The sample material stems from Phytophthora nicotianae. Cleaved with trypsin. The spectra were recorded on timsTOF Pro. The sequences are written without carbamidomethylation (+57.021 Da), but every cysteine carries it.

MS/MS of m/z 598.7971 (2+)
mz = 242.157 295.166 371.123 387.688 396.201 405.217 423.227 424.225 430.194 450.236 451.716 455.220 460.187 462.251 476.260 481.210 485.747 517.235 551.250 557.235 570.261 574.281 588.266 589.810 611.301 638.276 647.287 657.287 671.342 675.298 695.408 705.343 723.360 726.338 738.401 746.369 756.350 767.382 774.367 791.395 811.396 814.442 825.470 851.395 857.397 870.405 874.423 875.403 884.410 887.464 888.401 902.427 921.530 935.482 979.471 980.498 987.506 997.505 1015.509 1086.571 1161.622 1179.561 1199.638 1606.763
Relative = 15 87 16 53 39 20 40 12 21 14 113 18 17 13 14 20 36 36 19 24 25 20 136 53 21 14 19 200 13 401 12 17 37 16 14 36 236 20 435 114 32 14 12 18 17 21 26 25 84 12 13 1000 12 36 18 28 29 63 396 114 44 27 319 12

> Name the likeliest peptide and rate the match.
KADDSASVQLY
Confidence: 0.99

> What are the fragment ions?
295.166: y2 | 387.688: b8^2 | 405.217: y3-18 | 423.227: y3 | 430.194: b4 | 451.716: b9^2 | 517.235: b5 | 570.261: b6-18 | 588.266: b6 | 657.287: b7-18 | 675.298: b7 | 746.369: a8 | 756.350: b8-18 | 774.367: b8 | 884.410: b9-18 | 902.427: b9 | 997.505: b10-18 | 1015.509: b10